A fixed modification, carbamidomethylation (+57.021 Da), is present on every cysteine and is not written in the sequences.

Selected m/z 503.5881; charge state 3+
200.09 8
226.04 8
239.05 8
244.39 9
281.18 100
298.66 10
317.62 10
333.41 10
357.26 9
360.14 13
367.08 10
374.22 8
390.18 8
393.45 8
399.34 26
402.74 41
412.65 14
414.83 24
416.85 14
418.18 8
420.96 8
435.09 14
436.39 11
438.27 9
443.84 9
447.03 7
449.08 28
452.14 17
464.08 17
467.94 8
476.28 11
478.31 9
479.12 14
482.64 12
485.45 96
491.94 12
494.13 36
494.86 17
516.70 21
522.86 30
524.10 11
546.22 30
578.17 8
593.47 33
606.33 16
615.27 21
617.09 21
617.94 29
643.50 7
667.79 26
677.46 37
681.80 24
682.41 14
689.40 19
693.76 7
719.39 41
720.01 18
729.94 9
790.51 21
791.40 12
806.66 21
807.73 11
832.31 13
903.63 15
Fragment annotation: y4 = 478.31 | y6 = 677.46 | y7 = 790.51 | b3 = 390.18 | b4++ = 239.05 | b6 = 719.39 | b7++ or y11+++ = 416.85 | b9++ or y9++ = 516.70 | y5 or b5 = 606.33 | b12++ or y12++ = 681.80 | y8 or b8 = 903.63 | y7 isotope = 791.40
Proposed peptide: M(ox)NKSELIAQMAEK
Confidence: 99%
Formula: C62H109N17O22S2 | Species: Acetobacterium wieringae

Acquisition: Organisms in this study: Acetobacterium wieringae and Anaerotignum neopropionicum DSM 3847. Conditions of this sample: strain: Acetobacterium wieringae strain JM + Anaerotignum neopropionicum DSM 3847; material: cell pellet; treatment: carbon monoxide with 20 mM acetate; medium: basal medium with 1 mM formate, 0.1 g/L yeast extract, 20 mM acetate, CO/N2/CO2 (50:30:20) headspace; time: day 15; extract: SDS lysate, in-gel trypsin digest; fraction: gel slice 4. Proteolysis was carried out with trypsin. Spectra from LTQ Orbitrap, fragmentation method CID. Fragment tolerance: 0.5 m/z.